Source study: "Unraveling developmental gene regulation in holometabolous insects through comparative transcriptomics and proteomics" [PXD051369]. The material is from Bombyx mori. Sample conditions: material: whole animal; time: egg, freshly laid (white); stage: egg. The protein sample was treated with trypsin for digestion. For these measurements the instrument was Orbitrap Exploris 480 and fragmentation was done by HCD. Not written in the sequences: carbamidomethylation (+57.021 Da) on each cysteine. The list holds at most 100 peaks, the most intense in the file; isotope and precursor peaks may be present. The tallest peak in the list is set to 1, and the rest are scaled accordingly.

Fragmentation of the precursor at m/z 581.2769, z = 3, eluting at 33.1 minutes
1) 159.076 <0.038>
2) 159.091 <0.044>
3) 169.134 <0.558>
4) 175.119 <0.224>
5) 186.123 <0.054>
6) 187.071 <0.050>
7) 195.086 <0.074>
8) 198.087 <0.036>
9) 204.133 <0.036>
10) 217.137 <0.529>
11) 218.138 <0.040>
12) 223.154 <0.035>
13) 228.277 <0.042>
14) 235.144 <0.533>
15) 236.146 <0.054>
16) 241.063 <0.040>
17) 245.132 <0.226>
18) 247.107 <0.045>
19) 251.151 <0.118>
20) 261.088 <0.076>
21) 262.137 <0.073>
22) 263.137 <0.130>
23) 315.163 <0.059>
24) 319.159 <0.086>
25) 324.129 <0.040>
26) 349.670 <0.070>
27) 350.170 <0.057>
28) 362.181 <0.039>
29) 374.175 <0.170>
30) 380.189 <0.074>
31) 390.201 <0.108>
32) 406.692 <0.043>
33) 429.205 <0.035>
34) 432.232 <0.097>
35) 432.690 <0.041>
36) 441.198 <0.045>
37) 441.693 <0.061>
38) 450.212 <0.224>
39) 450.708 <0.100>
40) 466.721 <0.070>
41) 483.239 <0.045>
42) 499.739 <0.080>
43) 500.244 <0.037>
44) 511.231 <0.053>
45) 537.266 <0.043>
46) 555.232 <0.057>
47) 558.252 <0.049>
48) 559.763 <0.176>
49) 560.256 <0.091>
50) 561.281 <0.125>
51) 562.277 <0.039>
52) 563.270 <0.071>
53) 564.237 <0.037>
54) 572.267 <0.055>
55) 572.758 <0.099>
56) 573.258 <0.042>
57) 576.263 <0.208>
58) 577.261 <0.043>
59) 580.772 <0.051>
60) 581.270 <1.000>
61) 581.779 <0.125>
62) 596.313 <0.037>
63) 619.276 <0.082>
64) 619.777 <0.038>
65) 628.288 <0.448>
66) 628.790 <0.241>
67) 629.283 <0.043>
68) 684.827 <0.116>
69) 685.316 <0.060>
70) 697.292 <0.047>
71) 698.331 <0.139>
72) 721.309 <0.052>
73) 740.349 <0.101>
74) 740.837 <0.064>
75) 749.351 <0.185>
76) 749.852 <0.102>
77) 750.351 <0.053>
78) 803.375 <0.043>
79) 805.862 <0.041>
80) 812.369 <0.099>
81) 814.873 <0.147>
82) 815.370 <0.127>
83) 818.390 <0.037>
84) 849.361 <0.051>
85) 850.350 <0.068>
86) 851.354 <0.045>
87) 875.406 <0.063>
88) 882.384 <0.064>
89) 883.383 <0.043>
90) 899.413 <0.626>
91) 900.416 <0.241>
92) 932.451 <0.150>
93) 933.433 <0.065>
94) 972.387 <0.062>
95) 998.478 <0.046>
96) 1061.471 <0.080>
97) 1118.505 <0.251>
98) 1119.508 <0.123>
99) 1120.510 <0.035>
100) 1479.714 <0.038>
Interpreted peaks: [(262.137, "y2 +DK"), (319.159, "y3 +G"), (390.201, "y4 +A"), (576.263, "y6 +GE"), (818.390, "y9 +GGK"), (875.406, "y10 +G"), (932.451, "y11 +G"), (466.721, "y11^2"), (1061.471, "y12 +E"), (1118.505, "y13 +G"), (559.763, "y13^2"), (628.288, "y14^2 +H"), (684.827, "y15^2 +L"), (749.351, "y16^2 +E"), (814.873, "y17^2 +M"), (245.132, "b2 +LM"), (374.175, "b3 +E"), (740.837, "b16^2"), (558.252, "y6-18"), (429.205, "y10-18^2"), (619.276, "y14-18^2"), (740.349, "y16-18^2"), (805.862, "y17-18^2"), (217.137, "a2"), (324.129, "int(HGE)"), (362.181, "int(ELH-18)"), (380.189, "int(ELH)"), (511.231, "int(MELH)"), (218.138, "a2 M+1"), (577.261, "y6 M+1"), (619.777, "y14-18^2 M+1"), (628.790, "y14^2 M+1"), (749.852, "y16^2 M+1"), (750.351, "y16^2 M+2"), (815.370, "y17^2 M+1"), (1119.508, "y13 M+1"), (1120.510, "y13 M+2")]
Putative IDs:
1) LMELHGEGGGGKGEAGDK, near certain, 99%
Chemical formula: C71H116N22O27S
Calculated monoisotopic mass: 1740.8101 Da
Cleavages seen: 13 of 17
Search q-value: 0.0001
Protein: Small ribosomal subunit protein eS1 (Q64FN2)
Residues: 231-248
Protein's organism: Bombyx mori